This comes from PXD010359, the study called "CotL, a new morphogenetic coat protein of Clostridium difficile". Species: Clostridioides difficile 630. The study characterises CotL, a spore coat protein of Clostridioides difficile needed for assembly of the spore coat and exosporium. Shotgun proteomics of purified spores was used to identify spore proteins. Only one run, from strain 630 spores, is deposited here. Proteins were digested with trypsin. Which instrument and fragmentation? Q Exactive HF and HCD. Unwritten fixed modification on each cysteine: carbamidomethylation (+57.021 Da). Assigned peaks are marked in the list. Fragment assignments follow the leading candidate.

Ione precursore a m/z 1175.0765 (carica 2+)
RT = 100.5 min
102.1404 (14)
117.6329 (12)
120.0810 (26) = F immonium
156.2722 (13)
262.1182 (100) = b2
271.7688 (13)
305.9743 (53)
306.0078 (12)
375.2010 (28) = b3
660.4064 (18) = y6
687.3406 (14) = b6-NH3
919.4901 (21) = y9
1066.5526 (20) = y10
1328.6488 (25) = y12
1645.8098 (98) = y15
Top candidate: FNLLDTPGYFDFSGDVVSSLR
Posterior probability: 90%
Theoretical neutral mass: 2348.1325 Da; Explained intensity: 75%; Backbone bonds with an ion: 7 of 20; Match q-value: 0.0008; From protein: Elongation factor G (EF-G) (fusA1, Q18CA6); Location: 63-83; Organism: Clostridioides difficile; Residues the ladder does not order: F1-N2, L4-T6, P7-Y9, F10-D11, S13-D15, V16-R21